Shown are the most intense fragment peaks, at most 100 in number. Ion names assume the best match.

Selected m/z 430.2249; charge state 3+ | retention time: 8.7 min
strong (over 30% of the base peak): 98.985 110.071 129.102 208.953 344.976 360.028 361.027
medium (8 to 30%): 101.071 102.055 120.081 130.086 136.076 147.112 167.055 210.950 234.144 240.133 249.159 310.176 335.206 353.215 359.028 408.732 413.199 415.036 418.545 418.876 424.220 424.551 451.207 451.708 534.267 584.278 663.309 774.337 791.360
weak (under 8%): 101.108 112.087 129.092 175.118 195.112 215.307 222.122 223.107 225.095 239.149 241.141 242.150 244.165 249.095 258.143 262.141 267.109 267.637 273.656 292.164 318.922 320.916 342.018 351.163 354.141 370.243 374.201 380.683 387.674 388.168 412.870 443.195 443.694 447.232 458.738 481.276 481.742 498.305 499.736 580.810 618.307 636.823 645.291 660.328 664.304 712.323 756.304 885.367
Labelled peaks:
- 147.112: y1
- 310.176: y2
- 447.232: y3
- 534.267: y4
- 267.637: y4++
- 663.309: y5
- 791.360: y6
- 580.810: y9++
- 370.243: b3
- 498.305: b4
- 129.102: y1-H2O
- 130.086: y1-NH3
- 292.164: y2-H2O
- 645.291: y5-H2O
- 774.337: y6-NH3
- 387.674: y6-NH3++
- 451.207: y7-H2O++
- 451.708: y7-NH3++
- 239.149: b2-H2O
- 240.133: b2-NH3
- 120.081: b2-H2O++
- 353.215: b3-NH3
- 481.276: b4-NH3
- 241.141: b4-NH3++
- 481.742: b8-NH3++
- 101.071: a1
- 424.220: prec-H2O+++
- 424.551: prec-NH3+++
- 354.141: internal ESH
- 101.108: immonium K
- 102.055: immonium E
- 110.071: immonium H
- 136.076: immonium Y
Proposed sequence: QKLQQESHYK (0.99)
Mods: none
Cleavages seen: 8 of 9

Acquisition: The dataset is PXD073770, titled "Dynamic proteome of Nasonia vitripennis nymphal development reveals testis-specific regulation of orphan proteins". Species of origin: Nasonia vitripennis. Proteolysis: trypsin. The peptides were measured on Q Exactive HF.